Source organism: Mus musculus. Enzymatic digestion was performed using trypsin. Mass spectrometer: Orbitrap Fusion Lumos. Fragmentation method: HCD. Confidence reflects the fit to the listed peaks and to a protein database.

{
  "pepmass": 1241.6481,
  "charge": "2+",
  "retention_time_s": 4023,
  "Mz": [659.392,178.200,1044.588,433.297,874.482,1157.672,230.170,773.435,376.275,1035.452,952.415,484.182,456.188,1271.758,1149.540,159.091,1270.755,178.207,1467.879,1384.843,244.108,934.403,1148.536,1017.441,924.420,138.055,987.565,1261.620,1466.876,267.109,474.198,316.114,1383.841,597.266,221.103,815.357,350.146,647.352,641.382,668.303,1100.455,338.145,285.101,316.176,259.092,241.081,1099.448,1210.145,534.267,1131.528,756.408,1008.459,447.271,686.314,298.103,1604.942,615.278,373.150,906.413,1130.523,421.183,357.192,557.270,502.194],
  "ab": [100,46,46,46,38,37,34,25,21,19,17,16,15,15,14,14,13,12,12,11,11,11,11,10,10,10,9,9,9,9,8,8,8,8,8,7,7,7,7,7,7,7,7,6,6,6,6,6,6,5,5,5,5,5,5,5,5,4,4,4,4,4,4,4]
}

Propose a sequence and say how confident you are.
EEGWLAEHM[Oxidation]LILGITNPEGK[TMT6plex] (confidence 0.99)

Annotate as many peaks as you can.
{"376.275": "y1", "433.297": "y2", "659.392": "y4", "773.435": "y5", "874.482": "y6", "987.565": "y7", "1044.588": "y8", "1157.672": "y9", "1270.755": "y10", "1383.841": "y11", "259.092": "b2", "316.114": "b3", "502.194": "b4", "615.278": "b5", "686.314": "b6", "815.357": "b7", "952.415": "b8", "1099.448": "b9", "641.382": "y4-18", "756.408": "y5-17", "1466.876": "y12-64", "241.081": "b2-18", "298.103": "b3-18", "484.182": "b4-18", "597.266": "b5-18", "668.303": "b6-18", "934.403": "b8-18", "1035.452": "b9-64", "1148.536": "b10-64", "1261.620": "b11-64", "474.198": "a4", "924.420": "a8", "244.108": "int(GW)", "267.109": "int(EH)", "285.101": "int(HM[Oxidation])", "338.145": "int(AEH)", "357.192": "int(GWL)", "373.150": "int(EGW)", "159.091": "immonium W", "230.170": "intact tag", "1100.455": "b9 iso1", "1149.540": "b10-64 iso1", "1271.758": "y10 iso1", "1384.843": "y11 iso1", "1467.879": "y12-64 iso1"}

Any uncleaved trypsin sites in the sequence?
Zero missed sites.

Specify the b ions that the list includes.
b2, b3, b4, b5, b6, b7, b8 and b9.

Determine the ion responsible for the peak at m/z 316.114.
What appears at m/z 316.114 is b3, namely the first 3 residues (EEG), charge 1+.